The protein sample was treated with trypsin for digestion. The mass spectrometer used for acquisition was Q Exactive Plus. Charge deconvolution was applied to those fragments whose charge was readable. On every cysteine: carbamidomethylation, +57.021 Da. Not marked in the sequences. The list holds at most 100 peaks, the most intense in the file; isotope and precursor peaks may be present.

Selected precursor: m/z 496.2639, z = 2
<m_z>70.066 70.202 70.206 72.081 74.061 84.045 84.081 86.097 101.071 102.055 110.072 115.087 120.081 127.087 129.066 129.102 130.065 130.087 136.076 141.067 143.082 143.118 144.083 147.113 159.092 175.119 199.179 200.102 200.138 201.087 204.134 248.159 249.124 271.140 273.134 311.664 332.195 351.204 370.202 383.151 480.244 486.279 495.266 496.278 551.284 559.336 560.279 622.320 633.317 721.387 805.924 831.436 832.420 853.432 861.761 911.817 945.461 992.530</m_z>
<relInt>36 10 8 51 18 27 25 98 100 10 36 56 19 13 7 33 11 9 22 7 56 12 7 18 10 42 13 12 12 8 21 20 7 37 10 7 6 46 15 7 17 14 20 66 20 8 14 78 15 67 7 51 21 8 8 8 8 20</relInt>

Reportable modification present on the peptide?
Nope.

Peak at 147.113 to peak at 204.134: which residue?
The gap comes to 57.021. The residue that fits is glycine (G), residue mass 57.021.

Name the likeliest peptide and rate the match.
AAQVAAEFGK
Reliability: confident

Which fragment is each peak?
72.081 Imm-V; 84.045 Imm-E-H2O; 84.081 Imm-K-NH3; 101.071 Imm-Q; 102.055 Imm-E; 115.087 a2+; 120.081 Imm-F; 129.102 y1-H2O+; 130.087 y1-NH3+; 143.082 b2+; 144.083 b2+ 13C; 147.113 y1+; 200.102 int. AQ; 201.087 int. AE; 204.134 y2+; 271.140 b3+; 311.664 y6++; 351.204 y3+; 480.244 y4+; 551.284 y5+; 622.320 y6+; 721.387 y7+; 831.436 y8-H2O+; 832.420 y8-NH3+